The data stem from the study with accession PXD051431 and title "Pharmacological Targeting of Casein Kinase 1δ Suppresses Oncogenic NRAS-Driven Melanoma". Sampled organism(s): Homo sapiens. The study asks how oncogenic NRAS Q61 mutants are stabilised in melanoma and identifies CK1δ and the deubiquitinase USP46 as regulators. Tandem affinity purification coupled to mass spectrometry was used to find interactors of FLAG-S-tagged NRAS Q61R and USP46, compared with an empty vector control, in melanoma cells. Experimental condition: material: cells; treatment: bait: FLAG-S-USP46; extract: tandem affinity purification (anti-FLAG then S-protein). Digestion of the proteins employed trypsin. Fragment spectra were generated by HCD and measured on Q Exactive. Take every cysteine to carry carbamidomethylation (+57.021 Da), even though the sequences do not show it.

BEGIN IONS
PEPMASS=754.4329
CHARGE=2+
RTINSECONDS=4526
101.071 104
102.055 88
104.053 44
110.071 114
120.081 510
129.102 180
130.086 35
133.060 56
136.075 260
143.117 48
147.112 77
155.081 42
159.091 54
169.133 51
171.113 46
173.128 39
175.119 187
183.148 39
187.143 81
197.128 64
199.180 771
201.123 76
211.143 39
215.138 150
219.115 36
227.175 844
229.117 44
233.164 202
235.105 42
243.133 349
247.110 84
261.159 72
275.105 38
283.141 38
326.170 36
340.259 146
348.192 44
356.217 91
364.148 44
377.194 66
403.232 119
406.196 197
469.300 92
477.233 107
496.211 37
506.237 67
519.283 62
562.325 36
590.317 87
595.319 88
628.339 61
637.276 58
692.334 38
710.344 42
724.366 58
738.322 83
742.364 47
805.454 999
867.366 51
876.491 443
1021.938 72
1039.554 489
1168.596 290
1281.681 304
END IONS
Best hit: LILEYAPLGTVYR
Reliability: 0.99
Mods: none
Precursor error: +4.4 ppm
Share of listed intensity explained: 70%
Backbone bonds with an ion: 7 of 12
From protein: Aurora kinase A (AURKA, O14965)
Neutral mass: 1506.851 Da
Peptide ends: one end was not made by the enzyme
Residues the ladder does not order: P7-L8, G9-Y12
Explained peaks:
102.055,imm(E)
136.075,imm(Y)
143.117,internal LG-CO
171.113,internal LG
173.128,internal TV-CO
175.119,y1
183.148,internal PL-CO
199.180,a2
201.123,internal TV
211.143,internal PL
215.138,internal LE-CO
227.175,b2
235.105,internal YA
243.133,internal LE
340.259,b3
356.217,internal ILE
364.148,internal EYA
403.232,y7²⁺
406.196,internal LEY
469.300,b4
477.233,internal LEYA
519.283,internal ILEY
595.319,y5
805.454,y7
876.491,y8
1039.554,y9
1168.596,y10
1281.681,y11